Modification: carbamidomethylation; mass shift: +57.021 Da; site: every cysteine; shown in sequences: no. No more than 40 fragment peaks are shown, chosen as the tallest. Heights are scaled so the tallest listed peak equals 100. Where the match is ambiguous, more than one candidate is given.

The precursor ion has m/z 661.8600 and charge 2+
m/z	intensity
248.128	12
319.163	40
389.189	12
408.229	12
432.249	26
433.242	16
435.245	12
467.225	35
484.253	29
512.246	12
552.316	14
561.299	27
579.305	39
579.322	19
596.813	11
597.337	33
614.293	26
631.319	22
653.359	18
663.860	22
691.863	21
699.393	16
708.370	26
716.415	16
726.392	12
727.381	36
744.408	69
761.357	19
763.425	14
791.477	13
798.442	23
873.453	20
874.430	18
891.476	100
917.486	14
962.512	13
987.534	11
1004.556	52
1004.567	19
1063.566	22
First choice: IQNQLFFIATQ (0.99)
Molecular formula: C62H95N15O17; Calculated mass: 1321.7030 Da; Intensity explained: 65%; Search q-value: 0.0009; Protein: Tail fiber protein (A0A6M4B7C7); Observed mass: 1321.705 Da; Specificity: one end was not made by the enzyme; Order taken from the database: I1-Q4, T10-Q11
Ion assignments: 248.13: y2 | 319.16: y3 | 432.25: y4 | 579.32: y5 | 726.39: y6 | 484.25: b4 | 597.34: b5 | 744.41: b6 | 891.48: b7 | 1004.56: b8 | 561.30: y5-H2O | 708.37: y6-H2O | 1063.57: y9-H2O | 467.23: b4-NH3 | 727.38: b6-NH3 | 873.45: b7-H2O | 874.43: b7-NH3 | 987.53: b8-NH3 | 716.42: a6 | 653.36: precursor-NH3²⁺ | 408.23: int LFF

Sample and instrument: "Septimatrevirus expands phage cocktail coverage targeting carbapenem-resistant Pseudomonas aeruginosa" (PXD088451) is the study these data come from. The proteins underwent trypsin digestion. Analysis was carried out on timsTOF HT.